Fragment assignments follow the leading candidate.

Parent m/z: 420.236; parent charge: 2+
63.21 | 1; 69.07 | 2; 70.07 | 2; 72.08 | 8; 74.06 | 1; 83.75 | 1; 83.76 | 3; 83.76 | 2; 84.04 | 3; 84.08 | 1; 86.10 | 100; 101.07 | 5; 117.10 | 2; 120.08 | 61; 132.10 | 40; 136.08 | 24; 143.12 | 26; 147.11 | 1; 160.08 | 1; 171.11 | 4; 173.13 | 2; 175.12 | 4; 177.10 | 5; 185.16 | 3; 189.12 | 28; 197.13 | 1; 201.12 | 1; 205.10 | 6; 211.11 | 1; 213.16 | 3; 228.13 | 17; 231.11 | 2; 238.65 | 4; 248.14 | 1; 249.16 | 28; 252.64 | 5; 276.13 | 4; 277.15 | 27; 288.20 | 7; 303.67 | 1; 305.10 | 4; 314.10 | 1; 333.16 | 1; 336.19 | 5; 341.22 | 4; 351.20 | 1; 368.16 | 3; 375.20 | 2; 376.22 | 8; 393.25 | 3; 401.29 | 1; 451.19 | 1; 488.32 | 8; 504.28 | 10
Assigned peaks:
- y1, 132.10
- y2, 189.12
- y3, 336.19
- b2, 277.15
- b3, 376.22
- b4, 504.28
- y2-H2O, 171.11
- a2, 249.16
- int(FG-CO), 177.10
- int(IV-CO), 185.16
- int(FG), 205.10
- int(IV), 213.16
- int(VQ), 228.13
- int(QF-CO), 248.14
- int(QF), 276.13
- int(QFG), 333.16
- int(IVQ), 341.22
- int(VQF), 375.20
- imm(V), 72.08
- imm(Q-NH3), 84.04
- imm(L/I), 86.10
- imm(Q), 101.07
- imm(F), 120.08
- imm(Y), 136.08
Candidate peptides:
#1 YIVQFGI: good, 90%
PTMs: none
Formula: C42H62N8O10
Calculated mass: 838.4589 Da
Matched intensity: 81%
Protein match: Pathogenesis-related protein 5-like (PSYICH_LOCUS6221, A0A9P0CP84)
Residues the ladder does not order: Y1-I2

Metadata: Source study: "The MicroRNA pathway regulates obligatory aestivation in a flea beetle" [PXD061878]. The material is from Psylliodes chrysocephalus. The sample: material: whole body, adult females (pool of 4). The digesting enzyme was trypsin. Acquisition: HCD on Q Exactive.